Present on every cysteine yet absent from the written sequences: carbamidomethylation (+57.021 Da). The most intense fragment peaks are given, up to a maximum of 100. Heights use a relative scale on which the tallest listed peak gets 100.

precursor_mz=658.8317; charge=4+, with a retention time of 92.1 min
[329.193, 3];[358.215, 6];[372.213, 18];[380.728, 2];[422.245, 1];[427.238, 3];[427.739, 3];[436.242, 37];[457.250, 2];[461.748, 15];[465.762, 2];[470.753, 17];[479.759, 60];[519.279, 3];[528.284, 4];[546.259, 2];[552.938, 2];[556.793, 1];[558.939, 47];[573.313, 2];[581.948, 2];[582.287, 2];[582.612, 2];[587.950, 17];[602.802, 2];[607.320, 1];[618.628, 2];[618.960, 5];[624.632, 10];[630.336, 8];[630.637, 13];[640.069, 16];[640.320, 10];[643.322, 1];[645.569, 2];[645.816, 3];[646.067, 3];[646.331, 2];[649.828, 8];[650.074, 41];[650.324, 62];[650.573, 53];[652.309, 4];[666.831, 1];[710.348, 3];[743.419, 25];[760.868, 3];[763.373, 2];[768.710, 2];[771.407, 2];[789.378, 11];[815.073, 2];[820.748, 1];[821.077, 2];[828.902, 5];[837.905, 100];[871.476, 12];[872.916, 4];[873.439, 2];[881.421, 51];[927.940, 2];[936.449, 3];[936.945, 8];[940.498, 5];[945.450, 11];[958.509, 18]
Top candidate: TARPFGIQSPGTSQIEQSPMMGRR
Probability correct: 0.99
Runners-up: none close
Modified residues: none
Calculated mass: 2631.3010 Da
Error: -1.2 ppm
Bonds covered: 15 of 23
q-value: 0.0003
Source protein: Synaptopodin (Synpo, Q8CC35)
Position in protein: 471-494
Taxon: Mus musculus
Residues whose order the peaks leave open: T1-A2, P4-F5, E16-P19, M21-R24
Fragment ions: 329.193 is b(3), 372.213 is b(7)++, 427.238 is b(8)-H2O++, 427.739 is b(8)-H2O++ isotope, 436.242 is b(8)++, 470.753 is b(9)-H2O++, 479.759 is b(9)++, 519.279 is y(4), 528.284 is b(10)++, 546.259 is y(9)++, 556.793 is b(11)++, 558.939 is y(15)+++, 573.313 is b(5), 587.950 is y(16)+++, 602.802 is y(10)++, 607.320 is b(12)++, 630.336 is b(6), 630.637 is y(17)+++, 650.324 is y(5), 666.831 is y(11)++, 710.348 is y(12)++, 743.419 is b(7), 760.868 is y(13)++, 768.710 is y(21)+++, 771.407 is b(15)++, 789.378 is y(14)++, 820.748 is y(22)+++, 821.077 is y(22)+++ isotope, 828.902 is y(15)-H2O++, 837.905 is y(15)++, 871.476 is b(8), 872.916 is y(16)-NH3++, 881.421 is y(16)++, 936.449 is y(17)-H2O++, 936.945 is y(17)-NH3++, 940.498 is b(9)-H2O, 945.450 is y(17)++, 958.509 is b(9)

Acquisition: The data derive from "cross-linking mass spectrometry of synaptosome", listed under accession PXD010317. The sample is from Mus musculus. Sample details: run type: fraction series; strain: C57BL/6; material: hippocampus; extract: synaptosome fraction; treatment: DSSO cross-linking; fraction: SCX fraction 18. Proteolytic enzyme: trypsin. The mass spectrometer used was LTQ Orbitrap Elite, with CID as the fragmentation method.